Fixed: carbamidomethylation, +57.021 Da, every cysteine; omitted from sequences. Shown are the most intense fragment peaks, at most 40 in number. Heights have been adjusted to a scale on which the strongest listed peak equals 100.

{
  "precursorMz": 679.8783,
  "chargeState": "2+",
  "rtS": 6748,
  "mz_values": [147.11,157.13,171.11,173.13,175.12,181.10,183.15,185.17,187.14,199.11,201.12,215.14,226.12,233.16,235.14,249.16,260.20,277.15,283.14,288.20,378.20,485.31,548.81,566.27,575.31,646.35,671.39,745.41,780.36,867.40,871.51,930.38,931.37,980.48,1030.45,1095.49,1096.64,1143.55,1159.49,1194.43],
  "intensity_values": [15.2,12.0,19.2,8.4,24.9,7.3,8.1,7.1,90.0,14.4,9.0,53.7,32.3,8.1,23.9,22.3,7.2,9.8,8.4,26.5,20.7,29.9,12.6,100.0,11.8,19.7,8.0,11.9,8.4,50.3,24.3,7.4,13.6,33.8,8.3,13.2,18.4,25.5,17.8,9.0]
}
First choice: YVPQSLWPQIK (0.90)
Calculated monoisotopic mass: 1357.7394 Da
Peptide ends: one end was not made by the enzyme
Residues whose order the peaks leave open: Y1-V2, P3-Q4, S5-L6, P8-Q9
Explained peaks: 147.11 [y1], 235.14 [a2], 260.20 [y2], 485.31 [y4], 548.81 [y9++], 671.39 [y5], 871.51 [y7]

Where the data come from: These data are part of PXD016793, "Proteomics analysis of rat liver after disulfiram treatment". The sample under study is from Rattus norvegicus. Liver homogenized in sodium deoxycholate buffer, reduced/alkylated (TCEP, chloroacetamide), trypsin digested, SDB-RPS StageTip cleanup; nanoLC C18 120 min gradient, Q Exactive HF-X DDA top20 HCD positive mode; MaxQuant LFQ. Cleavage enzyme: trypsin. How were the ions fragmented? By HCD.